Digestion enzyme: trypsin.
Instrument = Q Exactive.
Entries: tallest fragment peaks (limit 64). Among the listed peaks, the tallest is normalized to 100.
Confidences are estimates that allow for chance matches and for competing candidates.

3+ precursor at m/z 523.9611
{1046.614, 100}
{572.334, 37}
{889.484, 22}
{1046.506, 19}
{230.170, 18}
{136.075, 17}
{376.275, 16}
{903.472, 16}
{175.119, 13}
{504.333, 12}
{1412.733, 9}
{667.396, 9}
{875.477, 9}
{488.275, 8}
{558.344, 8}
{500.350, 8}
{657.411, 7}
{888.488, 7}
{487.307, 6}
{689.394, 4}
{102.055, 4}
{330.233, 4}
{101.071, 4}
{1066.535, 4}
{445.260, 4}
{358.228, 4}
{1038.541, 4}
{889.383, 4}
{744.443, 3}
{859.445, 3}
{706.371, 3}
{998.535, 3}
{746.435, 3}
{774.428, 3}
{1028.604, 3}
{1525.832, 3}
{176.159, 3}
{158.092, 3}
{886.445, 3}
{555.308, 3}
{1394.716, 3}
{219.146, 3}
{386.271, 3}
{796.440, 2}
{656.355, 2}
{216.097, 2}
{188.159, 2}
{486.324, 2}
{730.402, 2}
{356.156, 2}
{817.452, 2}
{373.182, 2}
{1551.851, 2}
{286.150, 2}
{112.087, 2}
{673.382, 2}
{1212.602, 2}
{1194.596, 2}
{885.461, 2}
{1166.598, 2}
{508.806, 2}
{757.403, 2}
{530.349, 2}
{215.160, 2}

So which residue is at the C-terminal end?
K (lysine).

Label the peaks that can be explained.
y(1)	376.275
y(2)	504.333
y(3)	667.396
y(4)	796.440
b(5)	673.382
b(6)	774.428
b(7)	903.472
b(8)	1066.535
b(9)	1194.596
y(2)-H2O	486.324
y(2)-NH3	487.307
b(7)-H2O	885.461
b(7)-NH3	886.445
a(6)	746.435
a(7)	875.477
a(8)	1038.541
a(9)	1166.598
Q immonium	101.071
Y immonium	136.075
whole tag	230.170

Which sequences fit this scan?
[TMT6plex]-LAGMATQ[Deamidated]YQK[TMT6plex] (prob. 99%)